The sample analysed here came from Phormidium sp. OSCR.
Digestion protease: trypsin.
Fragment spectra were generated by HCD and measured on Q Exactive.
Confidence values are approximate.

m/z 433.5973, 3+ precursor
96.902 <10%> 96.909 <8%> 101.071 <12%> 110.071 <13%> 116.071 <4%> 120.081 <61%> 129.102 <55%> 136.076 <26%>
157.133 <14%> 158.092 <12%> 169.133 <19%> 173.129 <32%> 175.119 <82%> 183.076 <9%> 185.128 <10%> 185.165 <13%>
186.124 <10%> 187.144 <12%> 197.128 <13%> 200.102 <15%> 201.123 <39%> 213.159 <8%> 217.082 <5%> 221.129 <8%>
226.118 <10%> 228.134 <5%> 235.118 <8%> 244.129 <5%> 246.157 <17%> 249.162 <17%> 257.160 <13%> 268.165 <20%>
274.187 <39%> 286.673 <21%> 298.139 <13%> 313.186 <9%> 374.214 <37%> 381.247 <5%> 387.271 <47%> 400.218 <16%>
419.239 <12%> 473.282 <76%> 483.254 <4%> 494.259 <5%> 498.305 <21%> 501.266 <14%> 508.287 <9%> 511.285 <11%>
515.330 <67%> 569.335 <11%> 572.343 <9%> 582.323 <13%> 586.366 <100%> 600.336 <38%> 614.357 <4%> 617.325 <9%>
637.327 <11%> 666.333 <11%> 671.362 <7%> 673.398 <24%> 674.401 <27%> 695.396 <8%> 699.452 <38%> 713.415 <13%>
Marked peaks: 101.071 Q immonium, 129.102 a2, 157.133 LA-CO internal, 158.092 y1-NH3, 173.129 TV-CO internal, 175.119 y1, 185.128 LA internal, 185.165 VL-CO internal, 186.124 GK internal, 200.102 AQ internal, 201.123 TV internal, 213.159 VL internal, 217.082 DT internal, 257.160 y2-NH3, 268.165 b3-NH3, 274.187 y2, 313.186 LAQ internal, 387.271 y3, 400.218 b4, 483.254 b5-H2O, 498.305 y4-NH3, 501.266 b5, 515.330 y4, 569.335 y5-NH3, 572.343 a6, 582.323 b6-H2O, 586.366 y5, 600.336 b6, 699.452 y6, 713.415 b7
First choice: VGKDTVLAQIVR [firm]
Mods: none; Precursor error: -1.3 ppm; Precursor neutral mass: 1297.770 Da
Another precursor seems to contribute: DKPVALSIVQAR, charge 3, m/z 432.93; its peaks: 244.129 b2, 246.157 y2, 374.214 y3, 473.282 y4, 511.285 b5, 673.398 y6